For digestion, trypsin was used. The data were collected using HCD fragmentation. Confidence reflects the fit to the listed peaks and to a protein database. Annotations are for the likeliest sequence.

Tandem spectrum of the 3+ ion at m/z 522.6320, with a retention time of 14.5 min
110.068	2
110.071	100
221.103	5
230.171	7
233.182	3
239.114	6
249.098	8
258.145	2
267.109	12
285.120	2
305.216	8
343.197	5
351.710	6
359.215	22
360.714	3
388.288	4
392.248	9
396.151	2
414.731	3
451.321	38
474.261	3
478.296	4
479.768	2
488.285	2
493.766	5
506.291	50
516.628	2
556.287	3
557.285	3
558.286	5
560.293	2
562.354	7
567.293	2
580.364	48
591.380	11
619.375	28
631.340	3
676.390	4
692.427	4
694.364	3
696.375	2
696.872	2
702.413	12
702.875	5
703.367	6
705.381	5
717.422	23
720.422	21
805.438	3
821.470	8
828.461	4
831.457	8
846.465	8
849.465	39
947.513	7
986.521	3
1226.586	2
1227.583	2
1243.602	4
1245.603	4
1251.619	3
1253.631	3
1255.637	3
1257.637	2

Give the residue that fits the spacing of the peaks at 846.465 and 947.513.
Observed difference: 101.048. Matching residue: threonine (T). Residue mass: 101.048.

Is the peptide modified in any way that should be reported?
Reportable modification: yes; a TMTpro tag on the N-terminus and a TMTpro tag on K8.

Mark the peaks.
110.071 (imm(H)) | 239.114 (internal-EH-28) | 249.098 (internal-EH-18) | 267.109 (internal-EH) | 305.216 (cleaved tag) | 359.215 (y3^2) | 392.248 (b1) | 396.151 (internal-EHE) | 414.731 (y4-18^2) | 451.321 (y1) | 474.261 (y5^2) | 478.296 (a2) | 488.285 (b2-18) | 493.766 (b6^2) | 506.291 (b2) | 516.628 (precursor-18^3) | 558.286 (b7^2) | 562.354 (y2-18) | 580.364 (y2) | 591.380 (a3) | 619.375 (b3) | 692.427 (a4) | 702.413 (b4-18) | 717.422 (y3) | 720.422 (b4) | 821.470 (a5) | 828.461 (y4-18) | 831.457 (b5-18) | 846.465 (y4) | 849.465 (b5) | 947.513 (y5) | 986.521 (b6)

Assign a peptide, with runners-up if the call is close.
[+304.2071]-SNLTEHEK[+304.2071] 0.99

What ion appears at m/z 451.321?
m/z 451.321 is labelled y1, which refers to the last residue (K), charge 1+.